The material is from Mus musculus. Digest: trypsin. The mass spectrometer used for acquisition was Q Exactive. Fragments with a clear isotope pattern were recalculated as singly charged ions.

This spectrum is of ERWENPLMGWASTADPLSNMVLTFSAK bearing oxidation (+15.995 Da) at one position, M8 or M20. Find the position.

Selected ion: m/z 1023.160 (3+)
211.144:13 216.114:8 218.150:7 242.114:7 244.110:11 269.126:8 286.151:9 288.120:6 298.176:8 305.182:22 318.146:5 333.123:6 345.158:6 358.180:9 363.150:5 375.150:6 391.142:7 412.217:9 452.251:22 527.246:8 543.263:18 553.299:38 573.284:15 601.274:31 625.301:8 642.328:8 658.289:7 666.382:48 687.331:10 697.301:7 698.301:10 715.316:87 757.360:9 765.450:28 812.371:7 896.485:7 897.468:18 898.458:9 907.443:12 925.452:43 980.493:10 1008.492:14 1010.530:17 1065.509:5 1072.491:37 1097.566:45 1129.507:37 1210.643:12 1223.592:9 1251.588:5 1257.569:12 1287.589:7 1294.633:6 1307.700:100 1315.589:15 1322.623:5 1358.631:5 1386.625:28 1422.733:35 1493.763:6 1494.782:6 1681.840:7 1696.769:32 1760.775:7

The location is M8: ERWENPLM[+15.9949]GWASTADPLSNMVLTFSAK. Take b8 at 1072.491, y10 at 1097.566 and y12 at 1307.700: this evidence fits M8 and not M20.

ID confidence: near certain, 99%
Assigned peaks: 211.144 -> int. PL; 216.114 -> int. GW-28; 218.150 -> y2; 244.110 -> int. GW; 269.126 -> b2-17; 286.151 -> b2; 288.120 -> int. TAD; 298.176 -> int. PLS; 305.182 -> y3; 318.146 -> int. LM[+15.9949]G; 333.123 -> int. SNM; 345.158 -> int. WAS; 358.180 -> int. PLM[+15.9949]; 375.150 -> int. STAD; 391.142 -> int. M[+15.9949]GW; 412.217 -> int. PLSN; 452.251 -> y4; 543.263 -> int. PLSNM; 553.299 -> y5; 601.274 -> b4; 642.328 -> int. PLSNMV; 666.382 -> y6; 697.301 -> b5-18; 715.316 -> b5; 765.450 -> y7; 812.371 -> b6; 896.485 -> y8; 907.443 -> b7-18; 925.452 -> b7; 1008.492 -> b8-64; 1010.530 -> y9; 1065.509 -> b9-64; 1072.491 -> b8; 1097.566 -> y10; 1129.507 -> b9; 1210.643 -> y11; 1251.588 -> b10-64; 1287.589 -> a10; 1307.700 -> y12; 1315.589 -> b10; 1322.623 -> b11-64; 1358.631 -> a11; 1386.625 -> b11; 1422.733 -> y13; 1493.763 -> y14; 1681.840 -> y16; 1696.769 -> b15-64; 1760.775 -> b15